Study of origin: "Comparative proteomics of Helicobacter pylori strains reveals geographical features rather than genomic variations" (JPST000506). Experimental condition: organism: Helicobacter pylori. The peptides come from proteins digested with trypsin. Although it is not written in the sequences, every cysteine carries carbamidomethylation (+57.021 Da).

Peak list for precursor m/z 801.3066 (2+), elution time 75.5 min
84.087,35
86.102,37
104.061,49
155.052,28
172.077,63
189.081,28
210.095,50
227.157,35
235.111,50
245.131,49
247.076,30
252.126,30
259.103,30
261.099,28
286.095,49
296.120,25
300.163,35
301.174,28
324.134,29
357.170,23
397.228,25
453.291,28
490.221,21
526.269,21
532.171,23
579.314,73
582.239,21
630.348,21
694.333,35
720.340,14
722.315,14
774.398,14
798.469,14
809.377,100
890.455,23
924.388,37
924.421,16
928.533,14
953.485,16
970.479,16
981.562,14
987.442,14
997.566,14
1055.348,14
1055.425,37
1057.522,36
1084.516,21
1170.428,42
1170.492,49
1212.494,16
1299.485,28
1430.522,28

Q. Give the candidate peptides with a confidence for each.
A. GNMEDMDDDFGLRS (firm)

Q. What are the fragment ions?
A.
  172.077 b2+
  245.131 y2-NH3+
  286.095 b3-NH3+
  579.314 y5+
  694.333 y6+
  809.377 y7+
  924.421 y8+
  1055.425 y9+
  1170.492 y10+
  1299.485 y11+
  1430.522 y12+